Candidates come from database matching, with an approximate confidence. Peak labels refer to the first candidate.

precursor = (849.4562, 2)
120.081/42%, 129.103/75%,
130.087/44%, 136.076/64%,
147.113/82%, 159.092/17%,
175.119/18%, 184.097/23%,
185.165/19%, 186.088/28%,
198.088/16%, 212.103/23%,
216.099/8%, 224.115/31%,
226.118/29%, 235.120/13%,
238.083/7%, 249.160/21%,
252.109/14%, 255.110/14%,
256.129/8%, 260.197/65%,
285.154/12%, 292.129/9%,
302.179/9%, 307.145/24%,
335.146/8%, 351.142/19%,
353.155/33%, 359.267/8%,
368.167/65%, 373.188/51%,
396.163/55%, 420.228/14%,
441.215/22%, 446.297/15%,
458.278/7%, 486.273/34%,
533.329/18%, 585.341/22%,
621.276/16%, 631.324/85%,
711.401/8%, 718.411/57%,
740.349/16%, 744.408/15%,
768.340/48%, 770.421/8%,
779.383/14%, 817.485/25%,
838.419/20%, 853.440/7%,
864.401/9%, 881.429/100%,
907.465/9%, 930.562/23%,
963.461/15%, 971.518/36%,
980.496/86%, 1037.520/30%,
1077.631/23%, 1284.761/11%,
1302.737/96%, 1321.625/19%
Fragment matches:
120.081 → immonium F
129.103 → y1-H2O
130.087 → y1-NH3
147.113 → y1
186.088 → int(GQ)
198.088 → int(QS-H2O)
216.099 → int(QS)
224.115 → int(NH-CO)
226.118 → int(PQ)
235.120 → int(HP)
252.109 → int(NH)
260.197 → y2
285.154 → int(VGQ)
359.267 → y3
368.167 → a3
373.188 → int(PQF)
396.163 → b3
441.215 → b7(2+)
446.297 → y4
486.273 → int(PQFL)
533.329 → y5
585.341 → int(PQFLV)
621.276 → b5
711.401 → y13-H2O(2+)
718.411 → y7
740.349 → a6
768.340 → b6
817.485 → y8
864.401 → b7-NH3
881.429 → b7
930.562 → y9
963.461 → b8-NH3
980.496 → b8
1037.520 → b9
1077.631 → y10
1302.737 → y12
1321.625 → b12-H2O
Proposed peptide: [+43.0058]-TNHPQFLVGQSSVLK
Posterior probability: 75%
Neutral mass: 1696.898 Da

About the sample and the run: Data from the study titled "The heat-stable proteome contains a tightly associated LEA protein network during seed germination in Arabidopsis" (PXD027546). Sample origin: Arabidopsis thaliana. Sample details: strain: Col-0; genotype: wild type; extract: heat-stable protein fraction. The peptides result from digestion with trypsin. Run on Q Exactive HF, fragmented with HCD.